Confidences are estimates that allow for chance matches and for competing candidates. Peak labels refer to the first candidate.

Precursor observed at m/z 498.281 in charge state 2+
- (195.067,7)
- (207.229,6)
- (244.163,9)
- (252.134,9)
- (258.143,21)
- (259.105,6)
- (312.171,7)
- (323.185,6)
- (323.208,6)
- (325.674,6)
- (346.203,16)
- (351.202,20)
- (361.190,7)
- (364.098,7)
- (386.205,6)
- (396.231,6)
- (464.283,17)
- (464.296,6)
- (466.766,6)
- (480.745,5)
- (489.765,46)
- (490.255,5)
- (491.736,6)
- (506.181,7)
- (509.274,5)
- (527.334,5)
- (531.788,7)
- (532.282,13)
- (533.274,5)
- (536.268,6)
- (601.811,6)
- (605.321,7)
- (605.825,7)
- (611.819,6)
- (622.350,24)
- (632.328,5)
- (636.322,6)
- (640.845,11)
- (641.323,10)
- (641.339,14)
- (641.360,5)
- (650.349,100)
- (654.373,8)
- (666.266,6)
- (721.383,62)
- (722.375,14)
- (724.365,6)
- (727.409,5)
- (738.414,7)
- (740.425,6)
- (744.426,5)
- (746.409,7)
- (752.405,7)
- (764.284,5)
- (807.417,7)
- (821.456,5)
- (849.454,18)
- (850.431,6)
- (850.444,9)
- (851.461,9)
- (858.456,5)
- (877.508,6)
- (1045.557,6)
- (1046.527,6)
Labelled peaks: none made
Top hit: no reliable match
Precursor neutral mass: 994.547 Da

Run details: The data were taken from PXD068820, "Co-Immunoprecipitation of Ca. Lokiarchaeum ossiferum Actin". Biological source: Candidatus Lokiarchaeum ossiferum. Conditions of this sample: material: formaldehyde-crosslinked cell lysate; treatment: anti-Lokiactin antibody pull-down; extract: immunoprecipitation, on-bead digest. Protease used: trypsin. MS instrument: timsTOF HT.